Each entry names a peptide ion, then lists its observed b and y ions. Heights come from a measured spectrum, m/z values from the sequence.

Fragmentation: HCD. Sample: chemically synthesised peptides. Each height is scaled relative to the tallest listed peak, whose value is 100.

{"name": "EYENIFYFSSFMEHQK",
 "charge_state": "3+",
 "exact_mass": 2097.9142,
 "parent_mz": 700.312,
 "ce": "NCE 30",
 "masses": [1450.646,1303.578,1140.514,993.446,906.414,903.911,839.390,819.382,796.351,782.369,725.827,672.313,652.292,649.283,570.761,541.273,497.227,453.711,412.230,410.195,293.113,275.171,147.113],
 "heights": [14,31,66,100,46,3,13,28,4,10,49,29,36,9,34,21,14,4,30,4,19,14,13],
 "ann": ["y11","y10","y9","y8","y7","y14 2+","y13 2+","y6","b6","y12 2+","y11 2+","y5","y10 2+","b5","y9 2+","y4","y8 2+","y7 2+","y3","y6 2+","b2","y2","y1"]}

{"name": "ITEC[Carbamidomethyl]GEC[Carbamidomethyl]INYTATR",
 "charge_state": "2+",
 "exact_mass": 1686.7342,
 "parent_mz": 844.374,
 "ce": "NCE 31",
 "masses": [1574.657,1473.610,1344.567,1184.536,1127.515,998.472,963.391,850.307,838.442,787.832,737.308,725.358,690.276,672.787,611.315,504.212,448.251,347.204,344.182,276.167,215.139,175.119],
 "heights": [7,32,55,100,26,88,2,7,41,5,2,83,6,33,33,5,44,27,5,15,26,14],
 "ann": ["y13","y12","y11","y10","y9","y8","b8","b7","y7","y13 2+","y12 2+","y6","b6","y11 2+","y5","b4","y4","y3","b3","y2","b2","y1"]}

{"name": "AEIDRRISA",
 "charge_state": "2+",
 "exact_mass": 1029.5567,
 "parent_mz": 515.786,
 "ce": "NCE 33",
 "masses": [480.267,471.262,446.272,415.746,371.204,359.204,301.690,201.087,177.087],
 "heights": [100,5,2,23,8,2,51,16,7],
 "ann": ["y8 2+","b8 2+","y4","y7 2+","b6 2+","y6 2+","y5 2+","b2","y2"]}

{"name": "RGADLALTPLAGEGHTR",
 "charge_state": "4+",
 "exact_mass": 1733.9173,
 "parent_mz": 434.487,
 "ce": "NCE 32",
 "masses": [937.485,840.432,798.447,727.348,697.399,656.311,599.290,584.315,519.770,513.278,470.247,469.246,420.720,413.226,400.194,399.727,364.178,346.849,328.659,313.167,300.148,292.661,276.167,235.627,207.116,175.119],
 "heights": [7,31,6,93,43,45,6,100,11,56,28,57,13,5,63,9,21,1,8,25,1,4,9,5,4,11],
 "ann": ["y9","y8","b8","y7","b7","y6","y5","b6","y10 2+","b5","y4","y9 2+","y8 2+","y3","b4","b8 2+","y7 2+","y10 3+","y6 2+","y9 3+","y5 2+","b6 2+","y2","y4 2+","y3 2+","y1"]}

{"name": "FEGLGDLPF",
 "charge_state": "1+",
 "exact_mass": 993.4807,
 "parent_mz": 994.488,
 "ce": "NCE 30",
 "masses": [847.420,732.356,619.272,504.245,447.224,376.223,334.140,277.118,263.139,166.086],
 "heights": [11,12,28,7,9,13,36,20,100,6],
 "ann": ["y8","b7","b6","b5","b4","y3","b3","b2","y2","y1"]}

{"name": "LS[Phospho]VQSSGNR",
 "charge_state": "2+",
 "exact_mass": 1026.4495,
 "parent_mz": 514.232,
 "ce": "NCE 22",
 "masses": [914.373,747.374,648.306,595.249,520.247,508.217,457.690,433.215,380.158,374.191,346.183,324.657,289.162,281.090,175.119],
 "heights": [8,21,58,2,100,15,2,32,6,9,18,14,3,22,4],
 "ann": ["y8","y7","y6","b5","y5","b4","y8 2+","y4","b3","y7 2+","y3","y6 2+","y2","b2","y1"]}

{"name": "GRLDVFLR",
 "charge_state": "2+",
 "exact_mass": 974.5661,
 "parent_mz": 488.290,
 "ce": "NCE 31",
 "masses": [801.462,762.451,688.378,649.367,541.309,534.340,442.241,435.271,214.130,175.119],
 "heights": [44,75,86,53,47,100,81,20,24,92],
 "ann": ["b7","y6","b6","y5","b5","y4","b4","y3","b2","y1"]}

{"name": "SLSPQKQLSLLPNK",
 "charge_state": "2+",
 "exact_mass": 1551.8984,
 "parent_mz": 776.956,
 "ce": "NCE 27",
 "masses": [1352.790,1265.758,1195.704,1168.705,1082.620,1040.646,969.536,912.551,882.504,784.493,769.420,733.440,676.898,671.409,633.382,584.377,513.267,471.293,358.208,288.155,261.156,201.123,147.113],
 "heights": [3,10,47,3,9,6,3,7,8,4,5,2,40,8,66,2,3,14,100,5,4,7,4],
 "ann": ["y12","y11","b11","y10","b10","y9","b9","y8","b8","y7","b7","y13 2+","y12 2+","y6","y11 2+","y5","b5","y4","y3","b3","y2","b2","y1"]}

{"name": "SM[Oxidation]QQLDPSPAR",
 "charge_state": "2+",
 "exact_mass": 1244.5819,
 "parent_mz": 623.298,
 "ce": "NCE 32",
 "masses": [1011.522,883.463,755.405,719.303,642.321,604.276,527.294,506.265,491.192,430.241,363.133,343.209,264.150,235.075,175.119],
 "heights": [16,13,15,2,18,4,100,1,8,3,8,7,1,16,3],
 "ann": ["y9","y8","y7","b6","y6","b5","y5","y9 2+","b4","y4","b3","y3","y5 2+","b2","y1"]}

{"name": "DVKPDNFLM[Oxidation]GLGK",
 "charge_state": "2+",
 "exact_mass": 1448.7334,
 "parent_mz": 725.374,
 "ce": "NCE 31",
 "masses": [1235.645,1133.530,1107.550,1076.508,1010.498,929.473,895.471,816.389,781.428,667.860,634.359,618.326,555.277,554.279,521.275,440.250,374.240,343.198,317.218,215.103,204.134,147.113],
 "heights": [3,3,100,2,6,2,10,3,5,9,6,44,2,13,8,2,8,3,3,3,11,7],
 "ann": ["y11","b10","y10","b9","y9","b8","y8","b7","y7","y12 2+","y6","y11 2+","b5","y10 2+","y5","b4","y4","b3","y3","b2","y2","y1"]}

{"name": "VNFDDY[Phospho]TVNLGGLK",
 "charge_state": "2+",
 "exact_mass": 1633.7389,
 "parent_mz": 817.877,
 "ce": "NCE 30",
 "masses": [1535.678,1421.635,1274.566,1159.539,1044.513,935.318,834.271,801.483,768.343,711.321,700.435,637.787,601.367,580.273,487.324,476.214,374.240,361.187,317.218,260.197,214.119,147.113],
 "heights": [2,40,98,62,43,2,2,56,7,29,33,5,73,6,32,5,64,14,13,6,100,15],
 "ann": ["y13","y12","y11","y10","y9","b7","b6","y8","y13 2+","y12 2+","y7","y11 2+","y6","y10 2+","y5","b4","y4","b3","y3","y2","b2","y1"]}

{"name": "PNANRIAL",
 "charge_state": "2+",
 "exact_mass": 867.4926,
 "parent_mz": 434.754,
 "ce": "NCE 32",
 "masses": [771.447,737.405,666.368,657.404,586.367,553.284,369.206,333.688,283.140,277.146,212.103,203.139,132.102],
 "heights": [100,9,5,46,12,7,9,5,4,9,16,4,29],
 "ann": ["y7","b7","b6","y6","y5","b5","b7 2+","b6 2+","b3","b5 2+","b2","y2","y1"]}

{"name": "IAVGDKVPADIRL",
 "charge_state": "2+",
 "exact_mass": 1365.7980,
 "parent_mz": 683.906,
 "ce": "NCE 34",
 "masses": [1182.684,1083.616,1026.594,966.525,911.567,783.472,684.404,683.409,627.364,618.359,591.846,587.351,584.340,542.311,516.314,456.245,401.287,342.706,341.218,288.203,284.197,185.128],
 "heights": [5,17,4,5,11,18,100,21,14,1,8,2,7,4,2,5,92,1,2,18,4,33],
 "ann": ["y11","y10","y9","b10","y8","y7","y6","b7","y12 2+","b12 2+","y11 2+","y5","b6","y10 2+","y4","b5","y3","y6 2+","b4","y2","b3","b2"]}

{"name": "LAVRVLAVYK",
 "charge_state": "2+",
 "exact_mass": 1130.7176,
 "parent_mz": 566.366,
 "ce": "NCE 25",
 "masses": [985.619,947.604,848.535,822.556,723.488,692.434,652.450,593.366,539.366,509.824,493.313,480.282,474.305,440.298,411.782,409.245,362.247,310.176,185.128,147.113],
 "heights": [54,2,1,100,20,2,9,2,2,2,3,11,3,3,6,8,5,83,4,47],
 "ann": ["b9","y8","y7","b8","b7","y6","b6","y5","b5","y9 2+","b9 2+","y4","y8 2+","b4","b8 2+","y3","b7 2+","y2","b2","y1"]}